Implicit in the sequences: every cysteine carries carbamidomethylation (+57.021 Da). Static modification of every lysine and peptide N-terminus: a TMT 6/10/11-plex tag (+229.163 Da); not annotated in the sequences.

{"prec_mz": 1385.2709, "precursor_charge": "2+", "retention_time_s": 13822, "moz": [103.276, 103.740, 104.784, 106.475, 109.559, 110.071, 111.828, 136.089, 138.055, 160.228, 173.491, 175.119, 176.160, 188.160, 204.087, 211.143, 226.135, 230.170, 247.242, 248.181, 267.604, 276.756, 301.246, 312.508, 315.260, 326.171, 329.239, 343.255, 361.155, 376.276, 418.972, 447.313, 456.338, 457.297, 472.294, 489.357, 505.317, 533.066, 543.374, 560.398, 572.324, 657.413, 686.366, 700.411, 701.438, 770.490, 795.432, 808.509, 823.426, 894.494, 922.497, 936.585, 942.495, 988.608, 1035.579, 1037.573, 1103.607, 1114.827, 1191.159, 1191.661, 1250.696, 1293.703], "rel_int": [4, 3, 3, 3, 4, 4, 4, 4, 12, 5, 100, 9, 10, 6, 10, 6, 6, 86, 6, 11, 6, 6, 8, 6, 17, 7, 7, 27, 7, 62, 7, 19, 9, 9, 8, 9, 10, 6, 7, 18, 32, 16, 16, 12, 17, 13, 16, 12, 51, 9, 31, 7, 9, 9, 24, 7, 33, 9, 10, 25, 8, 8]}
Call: VGADNHVLPLDCVTLQTFLAK (99%)
Modifications: only the fixed ones; Monoisotopic mass: 2768.5301 Da; Error: -1.0 ppm; Share of listed intensity explained: 46%; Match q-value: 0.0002; Stretches of unproven order: G2-A3, P9-Q16, T17-F18
Fragment matches: [(230.170, "intact tag"), (376.276, "y1"), (823.426, "b6"), (572.324, "b4"), (922.497, "b7"), (1035.579, "b8"), (447.313, "y2"), (560.398, "y3"), (686.366, "b5"), (795.432, "a6"), (808.509, "y5"), (457.297, "b3"), (894.494, "a7"), (301.246, "a1"), (329.239, "b1"), (361.155, "int CVT"), (543.374, "y3-17"), (326.171, "int PLD"), (110.071, "immonium H")]

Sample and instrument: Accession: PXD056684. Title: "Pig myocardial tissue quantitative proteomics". The sample under study is from Sus scrofa domesticus. The sample: strain: Large White; material: myocardial tissue. Proteins were digested with trypsin. MS2 spectra: HCD, acquired on Orbitrap Fusion.